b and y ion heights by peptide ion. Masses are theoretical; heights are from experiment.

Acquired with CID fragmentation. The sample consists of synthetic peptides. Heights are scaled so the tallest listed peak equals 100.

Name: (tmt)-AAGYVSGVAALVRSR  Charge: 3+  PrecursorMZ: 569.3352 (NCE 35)
175.119 8 y(1)
262.151 13 y(2)
301.207 15 b(1)
315.706 8 y(5)^2+
351.224 8 y(6)^2+
372.244 10 b(2)
386.743 23 y(7)^2+
418.252 15 y(3)
429.266 26 b(3)
436.277 5 y(8)^2+
464.788 15 y(9)^2+
508.304 21 y(10)^2+
517.320 21 y(4)
557.838 15 y(11)^2+
592.329 100 b(4)
630.405 18 y(5)
639.370 5 y(12)^2+
667.881 36 y(13)^2+
691.398 46 b(5)
701.442 36 y(6)
703.399 72 y(14)^2+
722.927 54 b(13)^2+
766.443 69 b(14)^2+
772.479 33 y(7)
778.430 23 b(6)
835.451 97 b(7)
871.547 3 y(8)
928.569 5 y(9)
934.520 18 b(8)
1005.557 5 b(9)
1015.601 5 y(10)
1076.594 8 b(10)

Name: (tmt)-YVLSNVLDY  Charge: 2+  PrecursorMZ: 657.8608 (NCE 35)
297.108 46 y(2)
393.234 7 b(1)
410.192 35 y(3)
492.302 15 b(2)
509.261 7 y(4)
605.386 24 b(3)
623.304 4 y(5)
692.418 11 b(4)
710.336 9 y(6)
806.461 43 b(5)
823.420 7 y(7)
905.529 100 b(6)
922.488 2 y(8)
1018.613 91 b(7)
1133.640 50 b(8)

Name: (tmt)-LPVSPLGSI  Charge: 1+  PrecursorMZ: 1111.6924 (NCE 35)
343.254 16 b(1)
389.239 1 y(4)
440.307 4 b(2)
486.292 37 y(5)
539.375 27 b(3)
573.324 21 y(6)
626.407 54 b(4)
723.460 1 b(5)
769.445 100 y(8)
836.544 31 b(6)
893.566 26 b(7)
980.598 44 b(8)

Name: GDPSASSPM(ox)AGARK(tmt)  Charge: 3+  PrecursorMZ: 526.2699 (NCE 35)
428.178 43 b(5)
488.284 43 y(7)^2+
515.210 21 b(6)
575.316 100 y(9)^2+
602.242 14 b(7)
610.835 36 y(10)^2+
654.351 21 y(11)^2+
702.877 14 y(12)^2+

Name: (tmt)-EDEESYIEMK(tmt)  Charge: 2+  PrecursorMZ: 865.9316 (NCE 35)
359.213 20 b(1)
376.276 59 y(1)
456.757 2 y(5)^2+
474.240 100 b(2)
500.273 1 y(6)^2+
507.316 83 y(2)
564.794 3 y(7)^2+
603.282 42 b(3)
629.315 2 y(8)^2+
636.359 63 y(3)
686.829 4 y(9)^2+
732.325 66 b(4)
749.443 53 y(4)
819.357 43 b(5)
912.506 31 y(5)
982.420 54 b(6)
999.538 70 y(6)
1095.504 66 b(7)
1128.581 39 y(7)
1224.547 76 b(8)
1257.623 78 y(8)
1355.587 39 b(9)
1372.650 30 y(9)